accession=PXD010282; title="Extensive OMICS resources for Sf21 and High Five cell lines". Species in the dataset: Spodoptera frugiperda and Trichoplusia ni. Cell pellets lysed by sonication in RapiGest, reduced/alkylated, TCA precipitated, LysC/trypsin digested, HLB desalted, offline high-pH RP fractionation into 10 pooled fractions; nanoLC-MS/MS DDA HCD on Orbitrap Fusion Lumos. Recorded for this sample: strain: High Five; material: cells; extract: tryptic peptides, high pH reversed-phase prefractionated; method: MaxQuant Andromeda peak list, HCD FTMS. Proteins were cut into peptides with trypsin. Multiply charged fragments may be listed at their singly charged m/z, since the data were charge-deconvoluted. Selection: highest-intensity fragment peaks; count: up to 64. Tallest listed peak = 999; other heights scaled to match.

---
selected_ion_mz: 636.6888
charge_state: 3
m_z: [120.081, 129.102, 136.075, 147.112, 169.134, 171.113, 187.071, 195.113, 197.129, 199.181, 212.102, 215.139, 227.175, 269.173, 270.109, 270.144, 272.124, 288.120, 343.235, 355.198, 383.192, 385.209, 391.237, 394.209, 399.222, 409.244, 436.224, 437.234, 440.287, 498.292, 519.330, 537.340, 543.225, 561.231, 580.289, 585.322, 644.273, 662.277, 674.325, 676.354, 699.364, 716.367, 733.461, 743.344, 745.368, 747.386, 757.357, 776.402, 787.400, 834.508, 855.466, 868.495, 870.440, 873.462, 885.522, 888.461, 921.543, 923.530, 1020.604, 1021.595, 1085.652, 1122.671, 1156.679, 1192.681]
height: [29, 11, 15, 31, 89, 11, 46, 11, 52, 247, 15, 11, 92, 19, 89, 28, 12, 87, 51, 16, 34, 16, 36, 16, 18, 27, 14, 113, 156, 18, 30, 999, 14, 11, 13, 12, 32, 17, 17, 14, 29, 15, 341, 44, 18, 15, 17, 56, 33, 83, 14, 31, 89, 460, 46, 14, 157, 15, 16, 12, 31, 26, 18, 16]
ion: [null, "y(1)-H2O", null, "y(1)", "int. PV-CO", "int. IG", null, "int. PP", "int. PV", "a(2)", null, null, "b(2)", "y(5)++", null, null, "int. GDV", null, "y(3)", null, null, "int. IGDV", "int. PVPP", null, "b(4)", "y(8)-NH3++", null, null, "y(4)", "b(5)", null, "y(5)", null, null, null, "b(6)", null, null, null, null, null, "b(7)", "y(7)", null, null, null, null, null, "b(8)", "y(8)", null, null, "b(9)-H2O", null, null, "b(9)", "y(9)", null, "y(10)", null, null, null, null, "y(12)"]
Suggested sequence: IIGDVSMATVSTPVPPPVK (99%)
Modifications: none | Formula: C86H146N20O26S | Theoretical neutral mass: 1907.0438 Da | Precursor mass error: +0.4 ppm | Order not shown by the fragments: G3-D4, P13-V14, P17-V18